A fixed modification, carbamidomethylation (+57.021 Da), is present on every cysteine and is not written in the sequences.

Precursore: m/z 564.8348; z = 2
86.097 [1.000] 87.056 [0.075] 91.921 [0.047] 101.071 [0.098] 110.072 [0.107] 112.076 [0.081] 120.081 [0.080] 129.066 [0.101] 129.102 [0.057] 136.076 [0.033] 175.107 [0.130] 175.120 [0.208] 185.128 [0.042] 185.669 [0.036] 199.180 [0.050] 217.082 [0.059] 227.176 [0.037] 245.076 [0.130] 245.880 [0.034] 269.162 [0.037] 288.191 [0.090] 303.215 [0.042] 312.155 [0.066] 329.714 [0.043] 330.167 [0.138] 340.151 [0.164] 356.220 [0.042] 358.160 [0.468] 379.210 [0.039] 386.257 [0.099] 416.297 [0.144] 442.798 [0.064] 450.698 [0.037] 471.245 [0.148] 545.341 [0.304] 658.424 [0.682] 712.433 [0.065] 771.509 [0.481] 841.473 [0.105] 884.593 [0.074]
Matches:
1. ES[Formyl]ILLKELR 70%
Observed mass: 1127.655 Da
Explained peaks: Imm-L/I (86.097), y1 (175.120), internal IL-CO (199.180), a2 (217.082), internal IL (227.176), b2 (245.076), y5^2 (329.714), a3 (330.167), b3-H2O (340.151), b3 (358.160), y6^2 (386.257), y7^2 (442.798), b4 (471.245), y4 (545.341), y5 (658.424), b6 (712.433), y6 (771.509), b7 (841.473), y7 (884.593)

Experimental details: The sample was obtained from Homo sapiens. Sample conditions: material: cell line lysate, R-catcher-enriched proteins; treatment: R-catcher pull-down (N-terminal arginylation binder); extract: whole-protein tryptic digest, high-pH RPLC fractionated; fraction: high-pH fraction 05. The protein sample was treated with trypsin for digestion. These are HCD spectra acquired on Q Exactive.